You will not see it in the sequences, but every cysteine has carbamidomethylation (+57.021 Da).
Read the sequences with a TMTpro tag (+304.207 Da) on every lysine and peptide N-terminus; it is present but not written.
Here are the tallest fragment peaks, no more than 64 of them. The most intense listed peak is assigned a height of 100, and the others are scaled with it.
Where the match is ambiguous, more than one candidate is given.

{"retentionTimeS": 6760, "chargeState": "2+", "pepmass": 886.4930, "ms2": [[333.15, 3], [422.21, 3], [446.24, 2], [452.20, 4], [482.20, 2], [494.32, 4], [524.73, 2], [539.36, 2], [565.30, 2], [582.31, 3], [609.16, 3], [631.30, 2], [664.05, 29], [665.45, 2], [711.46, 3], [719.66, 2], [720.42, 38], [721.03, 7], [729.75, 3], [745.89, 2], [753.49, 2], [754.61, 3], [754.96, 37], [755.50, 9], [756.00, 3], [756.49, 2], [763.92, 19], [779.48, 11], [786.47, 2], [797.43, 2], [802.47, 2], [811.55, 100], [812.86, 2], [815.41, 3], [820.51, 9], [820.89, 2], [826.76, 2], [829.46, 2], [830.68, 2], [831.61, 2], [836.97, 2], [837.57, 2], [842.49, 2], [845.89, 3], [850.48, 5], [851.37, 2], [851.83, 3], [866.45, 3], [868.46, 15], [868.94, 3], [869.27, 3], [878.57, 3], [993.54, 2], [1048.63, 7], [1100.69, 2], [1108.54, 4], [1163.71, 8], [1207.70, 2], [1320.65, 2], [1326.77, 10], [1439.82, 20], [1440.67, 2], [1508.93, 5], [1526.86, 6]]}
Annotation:
- 333.15: y3
- 446.24: y4
- 452.20: b1
- 779.48: b4
- 820.51: y7-17
- 837.57: y7
- 850.48: a5
- 878.57: b5
- 993.54: y9
- 1048.63: b7
- 1108.54: y10
- 1163.71: b8
- 1326.77: b9
- 1439.82: b10
- 1440.67: b10 isotope
- 1508.93: b11-18
- 1526.86: b11
Match: FLVDVGLDYLSLN
Estimated confidence: 99%
Other contenders: -
PTMs: only the fixed ones | Chemical formula: C77[13C]7H131N15[15N]2O24 | Precursor mass error: -0.8 ppm | Matched intensity: 23% | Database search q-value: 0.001 | Source protein: UvrABC system protein A (uvrA, A0A291Q5X3) | Neutral mass: 1770.971 Da | Specificity: one end was not made by the enzyme | Residues whose order the peaks leave open: L2-V3, L12-N13

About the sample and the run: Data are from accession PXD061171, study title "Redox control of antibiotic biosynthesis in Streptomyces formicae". The sample was prepared from Streptomyces formicae. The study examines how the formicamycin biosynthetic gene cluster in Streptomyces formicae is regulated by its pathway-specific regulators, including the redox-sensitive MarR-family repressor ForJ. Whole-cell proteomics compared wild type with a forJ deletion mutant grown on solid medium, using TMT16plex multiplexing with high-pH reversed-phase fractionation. The sample: material: whole-cell biomass; medium: SFM agar; time: 5 days growth. enzyme=trypsin. Measured on Orbitrap Eclipse (CID). Fragment m/z values are accurate only to about 0.5.